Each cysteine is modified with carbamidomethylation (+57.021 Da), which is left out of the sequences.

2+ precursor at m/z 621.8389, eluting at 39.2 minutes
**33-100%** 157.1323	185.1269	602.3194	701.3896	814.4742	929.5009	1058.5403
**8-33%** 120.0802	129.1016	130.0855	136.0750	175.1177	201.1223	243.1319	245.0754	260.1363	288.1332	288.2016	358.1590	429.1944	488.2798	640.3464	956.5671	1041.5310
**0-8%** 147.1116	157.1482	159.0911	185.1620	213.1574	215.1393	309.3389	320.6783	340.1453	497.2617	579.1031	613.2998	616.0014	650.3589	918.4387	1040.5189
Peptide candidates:
#1 ALEDIVNAEIR (confidence 0.99)
Mods: none
Chemical formula: C53H91N15O19
Mass error: +1.4 ppm
Matched intensity: 76%
Bond coverage: 8 of 10
Measured neutral mass: 1241.663 Da
Stretches of unproven order: A1-L2, A8-E9
Explained peaks:
157.1323 → a2
175.1177 → y1
185.1269 → b2
185.1620 → int IV-28
213.1574 → int IV
215.1393 → int LE-28
243.1319 → int LE
245.0754 → int ED
288.2016 → y2
340.1453 → int LED-18
358.1590 → int LED
429.1944 → b4
488.2798 → y4
602.3194 → y5
701.3896 → y6
814.4742 → y7
929.5009 → y8
1040.5189 → y9-18
1058.5403 → y9

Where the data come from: Cleavage enzyme: trypsin. How were the spectra acquired? On Orbitrap Exploris 480, using HCD.